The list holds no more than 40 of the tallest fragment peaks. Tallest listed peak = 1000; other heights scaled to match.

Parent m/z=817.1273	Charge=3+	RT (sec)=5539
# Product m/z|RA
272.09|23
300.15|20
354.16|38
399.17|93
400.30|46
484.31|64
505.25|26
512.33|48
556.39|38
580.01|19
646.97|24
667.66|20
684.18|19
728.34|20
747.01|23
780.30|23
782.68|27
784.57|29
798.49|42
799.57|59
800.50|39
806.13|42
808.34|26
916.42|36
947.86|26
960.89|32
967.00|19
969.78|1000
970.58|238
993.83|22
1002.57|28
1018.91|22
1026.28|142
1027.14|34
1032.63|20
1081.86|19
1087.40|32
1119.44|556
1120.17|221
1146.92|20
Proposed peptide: VLWIPAVAVIELLHTGNLTSM[Oxidation]R [0.90]
Mass error: +1.5 ppm
Explained intensity: 58%
Protein: SAM-dependent MTase RsmB/NOP-type domain-containing protein (Tb11.01.8230, Q381D3)
Position in protein: 821-842
Measured neutral mass: 2448.360 Da
Fragment annotation:
b3+: 399.17
a4+: 484.31
b4+: 512.33
y18++: 969.78
y19++: 1026.28
y20++: 1119.44

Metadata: The sample was obtained from Trypanosoma brucei brucei TREU927. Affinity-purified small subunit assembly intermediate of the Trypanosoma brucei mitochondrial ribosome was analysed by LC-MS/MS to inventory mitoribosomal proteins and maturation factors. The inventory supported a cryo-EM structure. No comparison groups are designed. Sample details: strain: TREU927; material: affinity-purified mitoribosomal small subunit assembly intermediate. Peptides were produced with trypsin as the protease. The experiment used LTQ Orbitrap Elite as its mass spectrometer. MS2 resolution: low (0.5 m/z tolerance).